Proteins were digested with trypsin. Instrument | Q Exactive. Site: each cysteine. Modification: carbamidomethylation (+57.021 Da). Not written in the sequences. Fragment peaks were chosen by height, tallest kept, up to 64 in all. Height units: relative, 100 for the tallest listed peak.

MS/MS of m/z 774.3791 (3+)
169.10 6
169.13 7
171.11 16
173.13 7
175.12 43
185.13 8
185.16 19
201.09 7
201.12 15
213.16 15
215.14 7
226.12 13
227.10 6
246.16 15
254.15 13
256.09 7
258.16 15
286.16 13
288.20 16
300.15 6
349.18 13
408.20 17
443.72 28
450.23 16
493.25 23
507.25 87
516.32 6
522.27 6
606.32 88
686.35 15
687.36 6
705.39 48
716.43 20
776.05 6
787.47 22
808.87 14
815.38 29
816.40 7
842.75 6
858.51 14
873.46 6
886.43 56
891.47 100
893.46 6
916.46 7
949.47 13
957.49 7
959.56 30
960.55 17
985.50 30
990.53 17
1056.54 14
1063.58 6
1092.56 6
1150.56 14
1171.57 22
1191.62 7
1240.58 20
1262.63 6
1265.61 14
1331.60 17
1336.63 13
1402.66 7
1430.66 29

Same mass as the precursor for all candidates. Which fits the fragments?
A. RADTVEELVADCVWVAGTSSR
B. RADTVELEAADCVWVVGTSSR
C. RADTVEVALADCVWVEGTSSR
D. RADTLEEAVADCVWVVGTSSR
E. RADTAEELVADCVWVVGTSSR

The answer is D, RADTLEEAVADCVWVVGTSSR. b and y ions matched: 4 for A, 18 for B, 4 for C, 23 for D and 20 for E.

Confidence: very high
Peaks accounted for:
175.12 → y1
349.18 → y3
450.23 → y4
507.25 → y5
606.32 → y6
705.39 → y7
891.47 → y8
990.53 → y9
1150.56 → y10
1265.61 → y11
1336.63 → y12
686.35 → b6
815.38 → b7
408.20 → b7++
886.43 → b8
443.72 → b8++
985.50 → b9
493.25 → b9++
1056.54 → b10
1171.57 → b11
1331.60 → b12
1430.66 → b13
808.87 → b14++
873.46 → y8-H2O
1402.66 → a13
171.11 → internal-AV
201.09 → internal-EA
215.14 → internal-TL
258.16 → internal-VW-CO
286.16 → internal-VW
300.15 → internal-EAV